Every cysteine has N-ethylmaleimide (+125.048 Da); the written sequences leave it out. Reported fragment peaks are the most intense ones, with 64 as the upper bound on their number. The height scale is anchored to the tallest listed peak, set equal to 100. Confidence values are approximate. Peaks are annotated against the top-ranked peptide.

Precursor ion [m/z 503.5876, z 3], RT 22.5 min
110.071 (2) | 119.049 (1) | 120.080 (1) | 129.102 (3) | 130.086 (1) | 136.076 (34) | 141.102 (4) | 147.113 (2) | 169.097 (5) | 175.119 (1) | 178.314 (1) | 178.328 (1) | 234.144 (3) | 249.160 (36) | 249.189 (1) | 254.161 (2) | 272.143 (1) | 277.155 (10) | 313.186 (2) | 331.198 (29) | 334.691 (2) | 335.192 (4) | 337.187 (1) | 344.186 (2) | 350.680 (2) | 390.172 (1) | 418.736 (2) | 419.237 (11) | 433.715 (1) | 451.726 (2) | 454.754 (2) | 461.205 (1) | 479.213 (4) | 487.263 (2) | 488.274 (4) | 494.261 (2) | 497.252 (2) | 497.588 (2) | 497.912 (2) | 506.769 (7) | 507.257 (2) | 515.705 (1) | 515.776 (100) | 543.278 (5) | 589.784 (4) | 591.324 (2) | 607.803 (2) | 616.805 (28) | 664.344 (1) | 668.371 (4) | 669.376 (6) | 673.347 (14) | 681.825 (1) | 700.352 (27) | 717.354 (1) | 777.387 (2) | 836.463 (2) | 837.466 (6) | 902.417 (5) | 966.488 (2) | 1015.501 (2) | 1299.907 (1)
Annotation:
147.113,y1+
234.144,y2+
331.198,y3+
543.278,y5+
272.143,y5++
777.387,y7+
515.776,y9++
616.805,y11++
673.347,y12++
277.155,b2+
479.213,b4+
966.488,b8+
589.784,b10++
681.825,b12++
129.102,y1-H2O+
130.086,y1-NH3+
313.186,y3-H2O+
506.769,y9-H2O++
507.257,y9-NH3++
607.803,y11-H2O++
664.344,y12-H2O++
461.205,b4-H2O+
249.160,a2+
497.588,prec-H2O+++
497.912,prec-NH3+++
254.161,int(PR)
488.274,int(PRPH)
700.352,int(PRPHPD)
110.071,H immonium
136.076,Y immonium
Possible identities:
1. YLSDPRPHPDPSK | 99%
PTMs: none; Elemental formula: C67H101N19O21; Precursor error: -0.6 ppm; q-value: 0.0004; Neutral mass: 1507.741 Da

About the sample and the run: The study's record names Yarrowia lipolytica and Rhodotorula toruloides. The sample: strain: IFO0880; material: cells; method: label-free data-dependent acquisition, Orbitrap Fusion Lumos. The enzyme used for digestion was trypsin. Fragmentation was carried out by HCD.